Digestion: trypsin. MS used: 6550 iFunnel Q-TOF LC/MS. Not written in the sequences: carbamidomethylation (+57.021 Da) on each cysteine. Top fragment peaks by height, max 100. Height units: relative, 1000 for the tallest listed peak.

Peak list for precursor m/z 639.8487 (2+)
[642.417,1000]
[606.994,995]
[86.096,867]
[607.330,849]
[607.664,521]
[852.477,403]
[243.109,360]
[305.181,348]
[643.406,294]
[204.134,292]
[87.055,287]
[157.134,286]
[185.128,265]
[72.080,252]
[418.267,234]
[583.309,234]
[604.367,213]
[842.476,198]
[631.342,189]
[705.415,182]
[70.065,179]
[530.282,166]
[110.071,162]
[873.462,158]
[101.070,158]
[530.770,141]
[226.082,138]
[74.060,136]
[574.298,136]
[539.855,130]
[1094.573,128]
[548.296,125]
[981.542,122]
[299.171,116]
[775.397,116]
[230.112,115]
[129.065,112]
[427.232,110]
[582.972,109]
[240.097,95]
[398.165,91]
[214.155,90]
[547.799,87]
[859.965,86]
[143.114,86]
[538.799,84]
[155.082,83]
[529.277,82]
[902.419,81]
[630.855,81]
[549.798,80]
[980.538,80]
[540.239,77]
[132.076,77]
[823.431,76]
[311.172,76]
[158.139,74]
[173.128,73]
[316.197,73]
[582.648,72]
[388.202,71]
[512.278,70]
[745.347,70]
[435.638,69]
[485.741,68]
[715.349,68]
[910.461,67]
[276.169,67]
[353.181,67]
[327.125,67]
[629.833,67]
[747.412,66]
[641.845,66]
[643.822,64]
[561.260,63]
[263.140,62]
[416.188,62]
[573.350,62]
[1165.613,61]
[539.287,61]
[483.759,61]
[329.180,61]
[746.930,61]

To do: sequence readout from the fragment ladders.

In neutral form, the 2+ precursor at m/z 639.8487 has a mass of 1277.683 Da.

y ladder from the C-terminus, baseline water + proton = 19.018:
y2 204.134: +185.116 = a gap that fits G + K (order open)
y3 305.181: +101.047 = T
y4 418.267: +113.086 = L/I
y6 604.367: +186.100 = a gap that fits S + V (order open)
y7 705.415: +101.048 = T
y8 852.477: +147.062 = F
y9 980.538: +128.061 = Q
y10 1094.573: +114.035 = N
y11 1165.613: +71.040 = A
Step from the last y ion to MH+: 113.08 = L/I

With a proton (1.007) as the starting point, the b ladder from the N-terminus reads:
b2 185.128: +184.121 = a gap that fits A + L/I (order open)
b3 299.171: +114.043 = N
b4 427.232: +128.061 = Q
b5 574.298: +147.066 = F

The steps fix LANQFT{186.100}LT{185.116}, where a mass stands for residues that they leave open. Any L could be I.

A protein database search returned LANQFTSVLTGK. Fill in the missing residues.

186.100 Da is SV, whose residues add up to 186.100.
185.116 Da is GK, whose residues add up to 185.116.
Peptide mass: 1277.698 Da (calculated).

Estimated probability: 99%
Peak annotations:
72.080  imm V
74.060  imm T
86.096  imm L/I
87.055  imm N
101.070  imm Q
157.134  a2
158.139  a2 13C
185.128  b2
204.134  y2
299.171  b3
305.181  y3
418.267  y4
427.232  b4
538.799  y10-H2O^2
539.287  y10-NH3^2
547.799  y10^2
574.298  b5
583.309  y11^2
604.367  y6
630.855  precursor-H2O^2
631.342  precursor-NH3^2
705.415  y7
745.347  b7-NH3
852.477  y8
980.538  y9
1094.573  y10
1165.613  y11